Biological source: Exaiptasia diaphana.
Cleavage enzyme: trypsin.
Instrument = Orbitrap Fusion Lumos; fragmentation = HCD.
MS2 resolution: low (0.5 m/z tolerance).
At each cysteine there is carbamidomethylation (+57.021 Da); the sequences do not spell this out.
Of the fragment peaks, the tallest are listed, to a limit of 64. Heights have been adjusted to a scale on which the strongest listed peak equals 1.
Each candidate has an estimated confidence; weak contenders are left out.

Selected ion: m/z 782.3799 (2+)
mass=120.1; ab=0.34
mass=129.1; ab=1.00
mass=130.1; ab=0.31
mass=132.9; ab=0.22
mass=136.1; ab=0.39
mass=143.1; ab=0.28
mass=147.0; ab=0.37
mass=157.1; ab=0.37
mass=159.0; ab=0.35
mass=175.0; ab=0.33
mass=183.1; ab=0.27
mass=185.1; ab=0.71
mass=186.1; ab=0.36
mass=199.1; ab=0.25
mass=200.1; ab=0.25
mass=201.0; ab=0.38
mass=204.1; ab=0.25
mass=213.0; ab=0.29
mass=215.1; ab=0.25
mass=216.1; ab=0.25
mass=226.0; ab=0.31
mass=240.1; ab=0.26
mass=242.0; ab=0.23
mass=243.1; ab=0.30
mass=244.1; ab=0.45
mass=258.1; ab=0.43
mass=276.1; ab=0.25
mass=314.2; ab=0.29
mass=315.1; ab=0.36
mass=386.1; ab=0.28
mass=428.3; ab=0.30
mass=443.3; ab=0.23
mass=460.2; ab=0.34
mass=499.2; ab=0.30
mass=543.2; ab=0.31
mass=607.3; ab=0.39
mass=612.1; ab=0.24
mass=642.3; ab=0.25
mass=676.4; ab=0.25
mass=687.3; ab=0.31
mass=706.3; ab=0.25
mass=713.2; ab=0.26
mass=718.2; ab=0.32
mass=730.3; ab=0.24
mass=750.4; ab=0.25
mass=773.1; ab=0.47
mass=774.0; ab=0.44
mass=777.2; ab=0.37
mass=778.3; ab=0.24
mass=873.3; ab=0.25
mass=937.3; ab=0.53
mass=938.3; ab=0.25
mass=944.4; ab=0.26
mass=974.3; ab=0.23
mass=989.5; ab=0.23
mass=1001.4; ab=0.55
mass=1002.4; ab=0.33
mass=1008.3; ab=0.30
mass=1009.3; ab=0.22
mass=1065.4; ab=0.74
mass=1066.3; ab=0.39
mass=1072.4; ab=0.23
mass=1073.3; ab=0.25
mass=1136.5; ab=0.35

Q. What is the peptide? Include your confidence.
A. IAENAGACAVM(ox)ALEK
Estimated confidence: 99%

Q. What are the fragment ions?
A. y1-H2O at 129.1, y1 at 147.0, a2 at 157.1, b2 at 185.1, y2 at 276.1, b3 at 314.2, b4 at 428.3, y4 at 460.2, b5 at 499.2, y5 at 607.3, y6 at 706.3, p-H2O^2 at 773.1, y7 at 777.2, y7 iso1 at 778.3, y8 at 937.3, y8 iso1 at 938.3, y9 at 1008.3, y9 iso1 at 1009.3, y10 at 1065.4, y10 iso1 at 1066.3, y11 at 1136.5

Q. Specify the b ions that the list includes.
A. b2, b3, b4 and b5.

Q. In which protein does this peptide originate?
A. pyridoxal 5'-phosphate synthase (glutamine hydrolyzing) (A0A913XTY1), residues 140 to 154.

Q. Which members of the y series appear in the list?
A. y1, y2, y4, y5, y6, y7, y8, y9, y10 and y11.

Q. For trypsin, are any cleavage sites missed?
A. It has none.